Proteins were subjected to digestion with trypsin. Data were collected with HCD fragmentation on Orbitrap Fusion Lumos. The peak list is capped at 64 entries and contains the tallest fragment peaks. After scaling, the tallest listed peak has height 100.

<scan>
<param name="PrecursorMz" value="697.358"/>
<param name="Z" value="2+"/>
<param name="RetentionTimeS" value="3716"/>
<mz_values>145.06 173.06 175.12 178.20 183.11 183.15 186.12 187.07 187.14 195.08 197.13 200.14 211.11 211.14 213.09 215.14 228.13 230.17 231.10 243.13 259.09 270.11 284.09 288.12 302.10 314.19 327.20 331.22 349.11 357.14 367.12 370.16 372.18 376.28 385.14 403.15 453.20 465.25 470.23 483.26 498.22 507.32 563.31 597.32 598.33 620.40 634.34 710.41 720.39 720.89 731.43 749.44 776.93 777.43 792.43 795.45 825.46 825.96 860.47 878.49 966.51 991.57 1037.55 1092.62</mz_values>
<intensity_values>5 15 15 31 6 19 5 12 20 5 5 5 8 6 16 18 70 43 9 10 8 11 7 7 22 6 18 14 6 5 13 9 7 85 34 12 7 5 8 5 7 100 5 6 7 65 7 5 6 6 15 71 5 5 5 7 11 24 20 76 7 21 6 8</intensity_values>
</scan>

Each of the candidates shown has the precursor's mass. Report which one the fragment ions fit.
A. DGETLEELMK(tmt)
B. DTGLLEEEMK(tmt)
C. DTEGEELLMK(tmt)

The answer is DGETLEELMK(tmt), option A. Matched b and y ions stand at 10 for A, 2 for B and 5 for C.

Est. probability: 99%
Matched peaks:
376.28 → y1
507.32 → y2
620.40 → y3
749.44 → y4
878.49 → y5
991.57 → y6
1092.62 → y7
173.06 → b2
302.10 → b3
403.15 → b4
731.43 → y4-H2O
860.47 → y5-H2O
284.09 → b3-H2O
385.14 → b4-H2O
498.22 → b5-H2O
145.06 → a2
187.07 → internal GE
187.14 → internal TL-CO
197.13 → internal TL-H2O
213.09 → internal ET-H2O
215.14 → internal TL
231.10 → internal ET
243.13 → internal LE
259.09 → internal EE
270.11 → internal GET-H2O
288.12 → internal GET
372.18 → internal LEE
230.17 → cleaved tag